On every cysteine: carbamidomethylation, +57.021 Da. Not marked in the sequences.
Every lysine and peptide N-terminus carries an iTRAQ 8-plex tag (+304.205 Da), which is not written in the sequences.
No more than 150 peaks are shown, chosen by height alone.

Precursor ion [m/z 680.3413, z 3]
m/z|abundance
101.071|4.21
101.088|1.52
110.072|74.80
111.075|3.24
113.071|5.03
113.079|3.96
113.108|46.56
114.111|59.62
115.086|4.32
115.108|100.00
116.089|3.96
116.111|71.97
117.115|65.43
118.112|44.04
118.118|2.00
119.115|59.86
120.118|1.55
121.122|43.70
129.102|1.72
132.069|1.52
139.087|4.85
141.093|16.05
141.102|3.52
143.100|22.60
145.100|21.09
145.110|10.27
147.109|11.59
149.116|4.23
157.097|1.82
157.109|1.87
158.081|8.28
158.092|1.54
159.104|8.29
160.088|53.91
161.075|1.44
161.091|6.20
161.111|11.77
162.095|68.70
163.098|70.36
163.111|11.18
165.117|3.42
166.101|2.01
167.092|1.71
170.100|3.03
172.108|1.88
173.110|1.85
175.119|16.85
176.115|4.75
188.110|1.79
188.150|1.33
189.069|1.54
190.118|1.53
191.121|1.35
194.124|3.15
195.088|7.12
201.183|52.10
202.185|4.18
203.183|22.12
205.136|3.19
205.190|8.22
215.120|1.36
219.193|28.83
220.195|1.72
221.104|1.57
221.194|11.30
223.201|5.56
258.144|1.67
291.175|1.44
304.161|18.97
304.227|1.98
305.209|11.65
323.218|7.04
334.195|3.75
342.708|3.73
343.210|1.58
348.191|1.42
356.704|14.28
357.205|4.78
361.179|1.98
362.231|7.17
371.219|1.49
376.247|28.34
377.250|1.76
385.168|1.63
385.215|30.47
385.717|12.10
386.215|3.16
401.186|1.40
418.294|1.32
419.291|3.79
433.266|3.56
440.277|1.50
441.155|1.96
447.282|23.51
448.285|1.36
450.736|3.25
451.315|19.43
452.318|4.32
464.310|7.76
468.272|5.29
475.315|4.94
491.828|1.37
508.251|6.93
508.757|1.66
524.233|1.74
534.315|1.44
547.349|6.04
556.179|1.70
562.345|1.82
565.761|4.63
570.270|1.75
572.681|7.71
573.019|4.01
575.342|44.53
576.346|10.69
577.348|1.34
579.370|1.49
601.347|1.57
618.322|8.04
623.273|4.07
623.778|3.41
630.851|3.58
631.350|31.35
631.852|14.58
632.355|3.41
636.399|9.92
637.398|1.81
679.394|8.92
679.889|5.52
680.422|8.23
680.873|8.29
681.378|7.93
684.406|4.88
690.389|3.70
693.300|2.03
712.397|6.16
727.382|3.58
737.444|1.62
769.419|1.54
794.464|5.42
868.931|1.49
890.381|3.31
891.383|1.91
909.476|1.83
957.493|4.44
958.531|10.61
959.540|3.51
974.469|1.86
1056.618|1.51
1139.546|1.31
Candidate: AAQHGMDDDGTGQK, 99%
Monoisotopic mass: 2037.9999 Da
Explained intensity: 52%
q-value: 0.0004
Protein: Gelsolin (GSN, P06396)
Location: 434-447
Species: Homo sapiens
Observed mass: 2038.002 Da
Peak identities: 101.071 = imm. Q, 110.072 = imm. H, 111.075 = imm. H isotope, 113.108 = reporter, 114.111 = reporter, 115.108 = reporter, 116.111 = reporter, 117.115 = reporter, 118.112 = reporter, 118.118 = reporter, 119.115 = reporter, 120.118 = reporter, 121.122 = reporter, 305.209 = cleaved tag, 348.191 = b4-NH3++, 356.704 = b4++, 357.205 = b4++ isotope, 376.247 = b1, 377.250 = b1 isotope, 385.215 = b5++, 385.717 = b5++ isotope, 386.215 = b5++ 2nd isotope, 419.291 = a2, 441.155 = internal-HGMD, 447.282 = b2, 448.285 = b2 isotope, 450.736 = b6++, 451.315 = y1, 452.318 = y1 isotope, 508.251 = b7++, 508.757 = b7++ isotope, 547.349 = a3, 562.345 = y2-NH3, 565.761 = b8++, 570.270 = y8++, 575.342 = b3, 576.346 = b3 isotope, 577.348 = b3 2nd isotope, 579.370 = y2, 623.273 = b9++, 623.778 = b9++ isotope, 636.399 = y3, 637.398 = y3 isotope, 684.406 = a4, 693.300 = b11-H2O++, 712.397 = b4, 737.444 = y4, 769.419 = b5, 794.464 = y5, 909.476 = y6, 1139.546 = y8

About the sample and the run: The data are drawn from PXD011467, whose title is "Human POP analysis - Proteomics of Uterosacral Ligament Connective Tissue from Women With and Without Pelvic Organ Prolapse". The sample was obtained from Homo sapiens. Sample conditions: material: uterosacral ligament connective tissue. The proteins had been digested by trypsin. The data come from Q Exactive.